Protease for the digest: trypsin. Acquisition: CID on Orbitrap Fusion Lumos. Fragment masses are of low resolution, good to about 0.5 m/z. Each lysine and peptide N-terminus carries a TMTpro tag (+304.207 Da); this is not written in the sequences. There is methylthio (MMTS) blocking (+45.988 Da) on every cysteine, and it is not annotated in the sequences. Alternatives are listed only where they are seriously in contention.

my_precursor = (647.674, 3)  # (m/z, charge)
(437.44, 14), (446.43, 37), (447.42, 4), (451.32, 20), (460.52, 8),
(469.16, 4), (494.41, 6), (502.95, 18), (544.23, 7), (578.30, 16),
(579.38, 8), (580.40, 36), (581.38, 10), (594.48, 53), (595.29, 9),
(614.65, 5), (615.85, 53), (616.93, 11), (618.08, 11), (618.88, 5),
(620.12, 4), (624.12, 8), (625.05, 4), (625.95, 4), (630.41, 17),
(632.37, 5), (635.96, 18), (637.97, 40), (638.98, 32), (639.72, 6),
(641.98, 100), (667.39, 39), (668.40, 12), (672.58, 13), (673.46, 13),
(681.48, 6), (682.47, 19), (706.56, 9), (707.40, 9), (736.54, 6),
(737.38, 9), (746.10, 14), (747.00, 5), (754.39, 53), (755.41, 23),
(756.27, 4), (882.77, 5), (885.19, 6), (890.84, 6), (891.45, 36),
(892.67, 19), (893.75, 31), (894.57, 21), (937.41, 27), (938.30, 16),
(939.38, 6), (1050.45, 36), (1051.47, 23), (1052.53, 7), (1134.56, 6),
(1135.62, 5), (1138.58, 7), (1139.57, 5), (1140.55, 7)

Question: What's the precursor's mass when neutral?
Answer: Applying (m/z − 1.00728) × 3 yields 1940.000 Da.

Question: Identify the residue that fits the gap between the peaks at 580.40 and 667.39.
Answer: Gap of 86.99 observed, consistent with residue mass 87.03 for serine (S).

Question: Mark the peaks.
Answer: 446.43: y5(2+); 451.32: y1; 469.16: b6(2+); 502.95: y6(2+); 578.30: b3; 579.38: b3 iso1; 580.40: y2; 581.38: y2 iso1; 594.48: b8(2+); 637.97: b9(2+); 641.98: prec-18(3+); 667.39: y3; 668.40: y3 iso1; 673.46: y9-18(2+); 681.48: b10(2+); 682.47: y9(2+); 746.10: b11(2+); 754.39: y4; 755.41: y4 iso1; 891.45: y5; 937.41: b6; 938.30: b6 iso1; 1050.45: b7; 1051.47: b7 iso1

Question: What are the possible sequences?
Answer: TGDETELHSSEK
Estimated confidence: secure, 99%